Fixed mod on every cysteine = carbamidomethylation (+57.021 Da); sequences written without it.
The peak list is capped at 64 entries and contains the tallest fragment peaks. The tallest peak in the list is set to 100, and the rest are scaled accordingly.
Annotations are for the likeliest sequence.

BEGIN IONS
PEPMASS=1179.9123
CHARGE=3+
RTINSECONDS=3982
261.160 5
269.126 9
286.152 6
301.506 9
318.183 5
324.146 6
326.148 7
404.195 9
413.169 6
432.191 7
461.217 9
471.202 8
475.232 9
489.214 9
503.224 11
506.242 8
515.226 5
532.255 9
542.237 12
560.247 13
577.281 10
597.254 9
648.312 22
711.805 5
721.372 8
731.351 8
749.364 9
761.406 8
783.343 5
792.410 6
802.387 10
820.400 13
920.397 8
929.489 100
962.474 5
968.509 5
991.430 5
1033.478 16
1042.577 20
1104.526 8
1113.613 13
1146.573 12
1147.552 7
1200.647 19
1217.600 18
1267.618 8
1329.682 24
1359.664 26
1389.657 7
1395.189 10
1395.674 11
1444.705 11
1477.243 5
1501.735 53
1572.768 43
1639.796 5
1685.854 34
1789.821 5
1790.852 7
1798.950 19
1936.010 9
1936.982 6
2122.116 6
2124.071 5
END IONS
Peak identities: {"506.242": "y4", "577.281": "y5 +A", "648.312": "y6 +A", "761.406": "y7 +I", "929.489": "y9 +PA", "1042.577": "y10 +L", "1113.613": "y11 +A", "1200.647": "y12 +S", "1329.682": "y13 +E", "1444.705": "y14 +D", "1501.735": "y15 +G", "1572.768": "y16 +A", "1685.854": "y17 +L", "1798.950": "y18 +L", "1936.010": "y19 +H", "968.509": "y19²⁺", "2122.116": "y20 +W", "1267.618": "y24²⁺", "1359.664": "y26²⁺ +PS", "1395.189": "y27²⁺ +A", "261.160": "b2 +FL", "318.183": "b3 +G", "749.364": "b8", "820.400": "b9 +A", "286.152": "y2-H2O", "489.214": "y4-NH3", "560.247": "y5-NH3", "731.351": "b8-H2O", "802.387": "b9-H2O", "721.372": "a8", "792.410": "a9", "269.126": "int GPGG", "324.146": "int WH", "413.169": "int PEAD", "432.191": "int PGGGY", "503.224": "int PGGGYA", "597.254": "int PSPEAD"}
Call: FLGPGGGYAPSPEADWHLLAGDESALPAIAAAMER [firm, 99%]
Modifications: none | Formula: C159H237N41O49S | Calculated monoisotopic mass: 3536.7035 Da | Cleavages seen: 21 of 34 | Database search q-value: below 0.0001

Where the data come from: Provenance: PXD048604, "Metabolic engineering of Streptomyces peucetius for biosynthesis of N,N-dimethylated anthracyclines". Species: Streptomyces peucetius subsp. caesius. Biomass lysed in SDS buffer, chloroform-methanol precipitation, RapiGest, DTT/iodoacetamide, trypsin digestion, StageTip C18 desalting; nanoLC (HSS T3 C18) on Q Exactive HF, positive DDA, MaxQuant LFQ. Digestion enzyme: trypsin. Measured on Q Exactive HF (HCD).